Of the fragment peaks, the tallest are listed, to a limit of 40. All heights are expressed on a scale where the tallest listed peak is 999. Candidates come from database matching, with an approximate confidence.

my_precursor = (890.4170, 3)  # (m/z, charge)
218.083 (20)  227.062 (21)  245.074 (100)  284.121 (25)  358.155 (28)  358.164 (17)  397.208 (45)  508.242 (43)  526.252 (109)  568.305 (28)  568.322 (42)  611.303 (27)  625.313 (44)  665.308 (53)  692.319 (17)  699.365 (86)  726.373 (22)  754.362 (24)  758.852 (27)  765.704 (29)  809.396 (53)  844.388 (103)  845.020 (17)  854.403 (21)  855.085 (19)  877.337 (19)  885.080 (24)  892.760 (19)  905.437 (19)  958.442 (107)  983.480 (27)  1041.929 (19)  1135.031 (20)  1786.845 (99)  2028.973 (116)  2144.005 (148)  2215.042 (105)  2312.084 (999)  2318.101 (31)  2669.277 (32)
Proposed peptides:
#1 EDLPADLEVTAWTDDGEIMGVQHK - strong
Mods: none | Elemental formula: C115H177N29O42S | Calculated monoisotopic mass: 2668.2327 Da | Mass error: -1.3 ppm | Protein's organism: Caulobacter vibrioides | Measured neutral mass: 2668.229 Da
Annotation: y5 568.322; y6 699.365; y12(2+) 665.308; y15(2+) 844.388; y16 1786.845; y17(2+) 958.442; y18 2028.973; y19 2144.005; y20 2215.042; y21 2312.084; b2 245.074; b3 358.164; b5 526.252; b7 754.362; b5-H2O 508.242; a7 726.373; DLPA internal 397.208

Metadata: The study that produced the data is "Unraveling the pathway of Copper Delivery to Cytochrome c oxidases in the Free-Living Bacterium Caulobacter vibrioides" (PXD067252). The sample was taken from Caulobacter vibrioides NA1000. Experimental condition: strain: NA1000; material: whole cells. Digestion of the proteins employed trypsin. Spectrometer: timsTOF Pro.